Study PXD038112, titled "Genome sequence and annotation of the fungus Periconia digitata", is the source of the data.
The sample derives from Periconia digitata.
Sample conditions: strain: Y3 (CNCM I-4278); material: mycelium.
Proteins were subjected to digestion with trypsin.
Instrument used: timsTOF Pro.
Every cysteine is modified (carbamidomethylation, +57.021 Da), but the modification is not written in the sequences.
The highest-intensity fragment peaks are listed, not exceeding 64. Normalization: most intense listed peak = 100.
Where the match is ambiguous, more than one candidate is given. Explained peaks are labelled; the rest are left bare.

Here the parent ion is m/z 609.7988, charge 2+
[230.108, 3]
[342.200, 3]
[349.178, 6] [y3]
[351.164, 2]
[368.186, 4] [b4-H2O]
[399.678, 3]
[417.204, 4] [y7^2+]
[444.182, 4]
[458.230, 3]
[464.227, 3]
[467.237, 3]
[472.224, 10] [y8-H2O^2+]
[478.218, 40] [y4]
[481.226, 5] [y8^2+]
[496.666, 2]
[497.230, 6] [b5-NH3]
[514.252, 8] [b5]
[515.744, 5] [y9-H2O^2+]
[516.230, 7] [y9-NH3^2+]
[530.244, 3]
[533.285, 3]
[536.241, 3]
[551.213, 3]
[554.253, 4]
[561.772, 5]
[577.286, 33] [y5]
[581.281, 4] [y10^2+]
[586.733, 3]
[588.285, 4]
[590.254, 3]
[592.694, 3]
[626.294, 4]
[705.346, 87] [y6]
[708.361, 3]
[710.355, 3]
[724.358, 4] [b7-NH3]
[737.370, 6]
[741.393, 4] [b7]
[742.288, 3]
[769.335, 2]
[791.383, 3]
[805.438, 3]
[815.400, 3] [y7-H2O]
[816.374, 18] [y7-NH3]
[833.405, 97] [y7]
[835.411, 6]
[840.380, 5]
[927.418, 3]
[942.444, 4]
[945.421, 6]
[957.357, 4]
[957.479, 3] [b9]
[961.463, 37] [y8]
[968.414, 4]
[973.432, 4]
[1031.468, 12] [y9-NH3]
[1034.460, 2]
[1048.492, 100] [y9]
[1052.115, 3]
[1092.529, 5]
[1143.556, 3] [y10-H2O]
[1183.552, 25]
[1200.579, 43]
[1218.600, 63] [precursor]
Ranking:
1. GLSQQQVESSR - 99%
Modified residues: none
Molecular formula: C48H83N17O20
Bonds covered: 9 of 10
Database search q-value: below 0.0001
Taxon: Periconia digitata
Precursor neutral mass: 1217.583 Da
Residues whose order the peaks leave open: S10-R11